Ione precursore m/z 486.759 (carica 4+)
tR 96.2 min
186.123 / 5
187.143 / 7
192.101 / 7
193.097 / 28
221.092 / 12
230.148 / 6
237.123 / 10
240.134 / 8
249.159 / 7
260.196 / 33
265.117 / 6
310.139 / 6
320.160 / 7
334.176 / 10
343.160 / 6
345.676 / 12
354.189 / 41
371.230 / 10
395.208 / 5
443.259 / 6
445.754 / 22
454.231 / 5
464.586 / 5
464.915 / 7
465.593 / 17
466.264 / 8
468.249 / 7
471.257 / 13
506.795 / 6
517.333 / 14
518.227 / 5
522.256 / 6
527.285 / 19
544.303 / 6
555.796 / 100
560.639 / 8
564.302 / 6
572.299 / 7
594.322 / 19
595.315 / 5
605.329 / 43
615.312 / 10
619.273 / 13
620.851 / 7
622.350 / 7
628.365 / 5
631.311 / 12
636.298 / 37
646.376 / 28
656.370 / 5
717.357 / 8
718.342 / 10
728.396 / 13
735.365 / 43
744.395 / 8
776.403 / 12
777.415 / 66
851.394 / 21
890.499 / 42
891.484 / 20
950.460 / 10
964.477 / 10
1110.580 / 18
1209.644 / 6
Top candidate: YTKENVVGYLMEKEIK (confidence 99%)
Calculated mass: 1943.0074 Da; Bond coverage: 13 of 15; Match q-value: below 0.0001
Peak annotations:
y(9)^2 555.796
y(6) 777.415
y(10)^2 605.329
b(6) 735.365
y(7) 890.499
b(5) 636.298
y(2) 260.196
internal GY-CO 193.097
y(5) 646.376
y(7)^2 445.754
y(8)^2 527.285
y(15)^3 594.322
y(9) 1110.580
y(4) 517.333
b(5)-NH3 619.273
internal KENV 471.257
internal GY 221.092
y(13)^2 776.403
internal GYL 334.176
a(2) 237.123
b(6)-NH3 718.342
y(3)-H2O 371.230
y(14)^3 560.639
b(6)-H2O 717.357
internal VGY 320.160
b(4) 522.256
b(5)-NH3^2 310.139
b(2) 265.117
internal ENV 343.160
internal TK 230.148
y(10) 1209.644
internal MEKE 518.227
y(5)-H2O 628.365

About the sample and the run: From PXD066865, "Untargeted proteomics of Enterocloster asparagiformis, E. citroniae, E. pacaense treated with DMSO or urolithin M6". Conditions of this sample: material: cell lysate; treatment: vehicle (DMSO); time: 4 h. Cleaved with trypsin. The instrument used was Orbitrap Fusion.